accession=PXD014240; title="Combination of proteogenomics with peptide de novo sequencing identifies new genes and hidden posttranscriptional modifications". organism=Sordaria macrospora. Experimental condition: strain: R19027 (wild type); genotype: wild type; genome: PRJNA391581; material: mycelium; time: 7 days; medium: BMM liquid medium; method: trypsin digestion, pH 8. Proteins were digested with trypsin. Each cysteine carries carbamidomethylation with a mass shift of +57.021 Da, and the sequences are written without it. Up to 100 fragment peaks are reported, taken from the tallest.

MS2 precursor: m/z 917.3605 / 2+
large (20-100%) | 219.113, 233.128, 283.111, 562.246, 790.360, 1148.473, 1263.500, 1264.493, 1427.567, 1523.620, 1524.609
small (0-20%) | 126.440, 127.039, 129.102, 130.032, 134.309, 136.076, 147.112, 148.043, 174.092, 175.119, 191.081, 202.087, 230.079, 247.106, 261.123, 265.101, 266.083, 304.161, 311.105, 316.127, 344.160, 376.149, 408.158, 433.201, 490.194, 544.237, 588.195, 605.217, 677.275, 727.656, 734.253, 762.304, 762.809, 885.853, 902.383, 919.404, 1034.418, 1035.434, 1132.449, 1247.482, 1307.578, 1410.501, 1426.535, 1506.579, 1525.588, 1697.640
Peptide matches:
* M(ox)YPYDNDELDEEER, 0.99
Calculated monoisotopic mass: 1832.7047 Da; Error: +1.0 ppm; Intensity explained: 60%; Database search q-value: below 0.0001; Source protein: Septin-type G domain-containing protein (SMACR_07250, A0A8S8ZL70); Residues: 208-221; Protein's organism: Sordaria macrospora; Observed mass: 1832.706 Da; Residues whose order the peaks leave open: M1-Y2
Explained peaks:
136.076 Imm-Y
175.119 y1
230.079 internal DN
233.128 internal YP-28
247.106 b2-64
261.123 internal YP
283.111 a2
304.161 y2
311.105 b2
344.160 b3-64
376.149 internal PYD
408.158 b3
433.201 y3
490.194 internal PYDN
544.237 y4-18
562.246 y4
605.217 internal PYDND
677.275 y5
762.304 y12^2+
790.360 y6
902.383 y7-17
919.404 y7
1034.418 y8
1148.473 y9
1263.500 y10
1426.535 y11
1506.579 y12-17
1523.620 y12